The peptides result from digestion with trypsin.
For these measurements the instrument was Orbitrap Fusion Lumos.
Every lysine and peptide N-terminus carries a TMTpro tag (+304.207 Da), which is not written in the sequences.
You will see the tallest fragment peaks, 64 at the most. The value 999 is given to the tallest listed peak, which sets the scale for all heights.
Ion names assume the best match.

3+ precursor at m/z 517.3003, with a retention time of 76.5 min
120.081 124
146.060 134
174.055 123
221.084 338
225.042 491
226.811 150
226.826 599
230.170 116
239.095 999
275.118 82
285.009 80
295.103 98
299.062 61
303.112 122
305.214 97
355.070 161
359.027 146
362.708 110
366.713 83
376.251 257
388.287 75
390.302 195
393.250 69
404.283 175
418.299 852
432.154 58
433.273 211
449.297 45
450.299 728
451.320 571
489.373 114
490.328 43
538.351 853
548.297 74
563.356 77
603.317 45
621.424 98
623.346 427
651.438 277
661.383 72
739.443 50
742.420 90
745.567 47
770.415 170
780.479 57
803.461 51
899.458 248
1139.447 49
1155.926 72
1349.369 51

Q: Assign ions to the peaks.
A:
y1+ +K: 451.320
y2+ +S: 538.351
y3+ +L: 651.438
y4+ +E: 780.479
b1+ +A: 376.251
b2+ +G: 433.273
b3+ +W(kyn): 623.346
b4+ +F: 770.415
b5+ +E: 899.458
a4+: 742.420
imm(F): 120.081
tag ion: 305.214

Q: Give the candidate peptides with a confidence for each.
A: AGW(kyn)FELSK (confidence 90%)